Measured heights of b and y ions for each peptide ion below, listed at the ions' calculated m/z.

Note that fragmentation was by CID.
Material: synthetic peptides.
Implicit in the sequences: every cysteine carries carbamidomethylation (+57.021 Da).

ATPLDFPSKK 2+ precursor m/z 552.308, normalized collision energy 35
peak 173.092 I=1 b2
peak 270.145 I=1 b3
peak 275.208 I=1 y2
peak 303.684 I=1 y5²⁺
peak 361.198 I=1 y6²⁺
peak 362.240 I=1 y3
peak 383.229 I=1 b4
peak 417.740 I=1 y7²⁺
peak 459.293 I=2 y4
peak 466.266 I=100 y8²⁺
peak 479.256 I=1 b9²⁺
peak 498.256 I=1 b5
peak 516.790 I=2 y9²⁺
peak 606.361 I=6 y5
peak 645.324 I=1 b6
peak 721.388 I=5 y6
peak 742.377 I=1 b7
peak 829.409 I=1 b8
peak 834.472 I=1 y7
peak 931.525 I=7 y8
peak 957.504 I=1 b9

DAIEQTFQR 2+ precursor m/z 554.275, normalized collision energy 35
peak 175.119 I=7 y1
peak 187.071 I=9 b2
peak 276.150 I=1 y4²⁺
peak 300.155 I=33 b3
peak 303.178 I=18 y2
peak 340.180 I=1 y5²⁺
peak 404.701 I=7 y6²⁺
peak 429.198 I=30 b4
peak 450.246 I=33 y3
peak 461.243 I=74 y7²⁺
peak 496.762 I=2 y8²⁺
peak 551.294 I=1 y4
peak 557.257 I=1 b5
peak 658.304 I=16 b6
peak 679.352 I=63 y5
peak 805.373 I=7 b7
peak 808.395 I=100 y6
peak 921.479 I=7 y7
peak 933.431 I=9 b8

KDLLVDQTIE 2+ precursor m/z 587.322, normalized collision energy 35
peak 244.129 I=4 b2
peak 261.145 I=8 y2
peak 285.186 I=1 b5²⁺
peak 357.213 I=4 b3
peak 362.192 I=6 y3
peak 406.729 I=1 b7²⁺
peak 457.253 I=8 b8²⁺
peak 470.297 I=18 b4
peak 513.795 I=24 b9²⁺
peak 569.366 I=100 b5
peak 605.278 I=46 y5
peak 684.393 I=11 b6
peak 704.346 I=13 y6
peak 812.451 I=11 b7
peak 817.430 I=6 y7
peak 913.499 I=31 b8
peak 930.514 I=1 y8
peak 1026.583 I=67 b9
peak 1045.541 I=1 y9

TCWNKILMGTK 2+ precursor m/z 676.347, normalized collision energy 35
peak 248.160 I=5 y2
peak 262.086 I=25 b2
peak 275.157 I=1 y5²⁺
peak 305.182 I=24 y3
peak 402.197 I=1 b6²⁺
peak 436.222 I=36 y4
peak 448.165 I=7 b3
peak 458.739 I=1 b7²⁺
peak 524.259 I=2 b8²⁺
peak 545.807 I=49 y9²⁺
peak 549.307 I=45 y5
peak 552.770 I=2 b9²⁺
peak 562.208 I=8 b4
peak 603.294 I=12 b10²⁺
peak 625.823 I=52 y10²⁺
peak 662.391 I=46 y6
peak 690.303 I=7 b5
peak 790.486 I=29 y7
peak 803.387 I=28 b6
peak 904.528 I=54 y8
peak 916.471 I=25 b7
peak 1047.511 I=25 b8
peak 1090.608 I=100 y9
peak 1104.533 I=6 b9
peak 1205.581 I=12 b10
peak 1250.638 I=1 y10

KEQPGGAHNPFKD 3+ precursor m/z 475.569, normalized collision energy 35
peak 134.045 I=1 y1
peak 205.108 I=1 y3²⁺
peak 242.132 I=1 b4²⁺
peak 253.634 I=1 y4²⁺
peak 258.145 I=5 b2
peak 262.140 I=11 y2
peak 270.642 I=1 b5²⁺
peak 299.153 I=1 b6²⁺
peak 310.656 I=1 y5²⁺
peak 379.185 I=14 y6²⁺
peak 386.203 I=5 b3
peak 403.201 I=22 b8²⁺
peak 409.208 I=3 y3
peak 414.704 I=2 y7²⁺
peak 443.214 I=4 y8²⁺
peak 460.223 I=68 b9²⁺
peak 471.725 I=1 y9²⁺
peak 483.256 I=1 b4
peak 506.261 I=38 y4
peak 508.749 I=17 b10²⁺
peak 520.251 I=53 y10²⁺
peak 540.278 I=1 b5
peak 582.283 I=100 b11²⁺
peak 584.281 I=6 y11²⁺
peak 597.299 I=3 b6
peak 620.304 I=22 y5
peak 646.331 I=24 b12²⁺
peak 648.802 I=38 y12²⁺
peak 668.336 I=14 b7
peak 757.363 I=3 y6
peak 805.395 I=3 b8
peak 828.400 I=1 y7
peak 885.421 I=1 y8
peak 919.438 I=4 b9
peak 942.443 I=1 y9
peak 1016.491 I=1 b10
peak 1039.496 I=7 y10
peak 1163.559 I=1 b11

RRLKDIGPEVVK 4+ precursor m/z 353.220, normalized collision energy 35
peak 123.594 I=1 y2²⁺
peak 147.113 I=15 y1
peak 157.108 I=3 b2²⁺
peak 173.128 I=3 y3²⁺
peak 185.468 I=1 b4³⁺
peak 223.810 I=3 b5³⁺
peak 237.650 I=1 y4²⁺
peak 246.181 I=15 y2
peak 261.505 I=1 b6³⁺
peak 280.512 I=5 b7³⁺
peak 286.176 I=47 y5²⁺
peak 312.863 I=57 b8³⁺
peak 313.210 I=57 b2
peak 314.687 I=10 y6²⁺
peak 328.862 I=1 y9³⁺
peak 335.211 I=28 b5²⁺
peak 345.250 I=44 y3
peak 355.877 I=1 b9³⁺
peak 371.229 I=3 y7²⁺
peak 388.900 I=27 b10³⁺
peak 391.753 I=20 b6²⁺
peak 420.264 I=100 b7²⁺
peak 421.923 I=7 b11³⁺
peak 426.294 I=1 b3
peak 468.791 I=1 b8²⁺
peak 474.292 I=26 y4
peak 492.790 I=1 y9²⁺
peak 533.312 I=41 b9²⁺
peak 549.332 I=1 y10²⁺
peak 554.389 I=1 b4
peak 571.345 I=16 y5
peak 582.846 I=25 b10²⁺
peak 627.382 I=1 y11²⁺
peak 628.366 I=2 y6
peak 669.415 I=1 b5
peak 741.451 I=1 y7
peak 782.500 I=1 b6

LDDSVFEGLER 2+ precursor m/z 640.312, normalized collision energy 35
peak 229.118 I=5 b2
peak 302.158 I=3 y5²⁺
peak 304.162 I=7 y2
peak 344.145 I=9 b3
peak 417.246 I=10 y3
peak 425.227 I=3 y7²⁺
peak 431.177 I=8 b4
peak 474.267 I=32 y4
peak 526.256 I=8 y9²⁺
peak 530.246 I=25 b5
peak 583.770 I=4 y10²⁺
peak 603.310 I=47 y5
peak 677.314 I=18 b6
peak 750.378 I=100 y6
peak 806.357 I=11 b7
peak 849.446 I=15 y7
peak 863.378 I=3 b8
peak 936.479 I=12 y8
peak 976.462 I=5 b9
peak 1051.505 I=16 y9
peak 1105.505 I=8 b10
peak 1166.532 I=3 y10

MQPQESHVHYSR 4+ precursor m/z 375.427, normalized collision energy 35
peak 175.119 I=2 y1
peak 188.096 I=1 y4³⁺
peak 213.111 I=1 y3²⁺
peak 260.106 I=9 b2
peak 262.151 I=1 y2
peak 266.805 I=1 y6³⁺
peak 281.640 I=1 y4²⁺
peak 295.816 I=3 y7³⁺
peak 331.174 I=1 y5²⁺
peak 338.830 I=1 y8³⁺
peak 357.159 I=59 b3
peak 358.831 I=2 b9³⁺
peak 399.704 I=1 y6²⁺
peak 413.867 I=100 y10³⁺
peak 425.214 I=1 y3
peak 442.196 I=1 b11³⁺
peak 443.220 I=2 y7²⁺
peak 456.553 I=2 y11³⁺
peak 469.213 I=1 b8²⁺
peak 485.218 I=1 b4
peak 507.741 I=2 y8²⁺
peak 537.743 I=1 b9²⁺
peak 562.273 I=1 y4
peak 571.771 I=1 y9²⁺
peak 614.260 I=1 b5
peak 619.275 I=1 b10²⁺
peak 620.297 I=1 y10²⁺
peak 661.342 I=1 y5
peak 701.292 I=1 b6
peak 798.401 I=1 y6

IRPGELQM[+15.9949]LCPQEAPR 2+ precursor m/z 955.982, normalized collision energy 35
peak 270.192 I=9 b2
peak 272.172 I=6 y2
peak 343.209 I=100 y3
peak 367.245 I=1 b3
peak 424.267 I=4 b4
peak 471.247 I=3 b8²⁺
peak 472.251 I=7 y4
peak 485.742 I=5 y8²⁺
peak 527.789 I=2 b9²⁺
peak 553.309 I=71 b5
peak 600.310 I=9 y5
peak 623.289 I=7 y10²⁺
peak 656.331 I=5 b11²⁺
peak 666.393 I=14 b6
peak 697.363 I=79 y6
peak 720.360 I=12 b12²⁺
peak 772.863 I=5 y13²⁺
peak 794.452 I=25 b7
peak 820.400 I=22 b14²⁺
peak 857.393 I=52 y7
peak 868.927 I=10 b15²⁺
peak 941.487 I=28 b8
peak 970.477 I=27 y8
peak 1054.571 I=30 b9
peak 1117.513 I=11 y9
peak 1214.602 I=27 b10
peak 1245.571 I=18 y10
peak 1311.655 I=4 b11
peak 1358.656 I=41 y11
peak 1439.713 I=6 b12
peak 1487.698 I=2 y12
peak 1544.720 I=4 y13
peak 1568.756 I=80 b13
peak 1639.793 I=30 b14
peak 1641.772 I=56 y14
peak 1736.846 I=11 b15
peak 1797.873 I=1 y15

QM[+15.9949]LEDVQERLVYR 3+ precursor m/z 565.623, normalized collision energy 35
peak 175.119 I=1 y1
peak 219.129 I=1 y3²⁺
peak 276.101 I=2 b2
peak 338.182 I=3 y2
peak 353.722 I=5 y5²⁺
peak 389.185 I=3 b3
peak 418.243 I=10 y6²⁺
peak 437.251 I=5 y3
peak 482.272 I=28 y7²⁺
peak 518.228 I=2 b4
peak 531.806 I=50 y8²⁺
peak 550.335 I=6 y4
peak 573.266 I=1 b9²⁺
peak 589.320 I=92 y9²⁺
peak 633.255 I=5 b5
peak 653.841 I=84 y10²⁺
peak 679.343 I=1 b11²⁺
peak 706.436 I=1 y5
peak 710.383 I=100 y11²⁺
peak 732.323 I=1 b6
peak 783.901 I=2 y12²⁺
peak 835.478 I=1 y6
peak 860.382 I=1 b7
peak 963.537 I=1 y7
peak 989.424 I=1 b8

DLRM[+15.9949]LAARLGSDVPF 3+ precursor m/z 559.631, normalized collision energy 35
peak 166.086 I=1 y1
peak 229.118 I=1 b2
peak 263.139 I=18 y2
peak 323.173 I=1 b5²⁺
peak 358.692 I=1 b6²⁺
peak 362.207 I=1 y3
peak 385.219 I=1 b3
peak 394.210 I=1 b7²⁺
peak 445.740 I=1 y8²⁺
peak 472.261 I=1 b8²⁺
peak 477.234 I=1 y4
peak 481.259 I=1 y9²⁺
peak 516.777 I=1 y10²⁺
peak 528.803 I=1 b9²⁺
peak 532.255 I=1 b4
peak 564.266 I=1 y5
peak 573.319 I=1 y11²⁺
peak 600.830 I=1 b11²⁺
peak 621.288 I=1 y6
peak 645.339 I=1 b5
peak 646.837 I=1 y12²⁺
peak 658.343 I=2 b12²⁺
peak 707.877 I=100 b13²⁺
peak 716.376 I=1 b6
peak 734.372 I=1 y7
peak 781.430 I=1 y14²⁺
peak 787.413 I=1 b7
peak 890.473 I=1 y8
peak 943.514 I=1 b8
peak 961.510 I=1 y9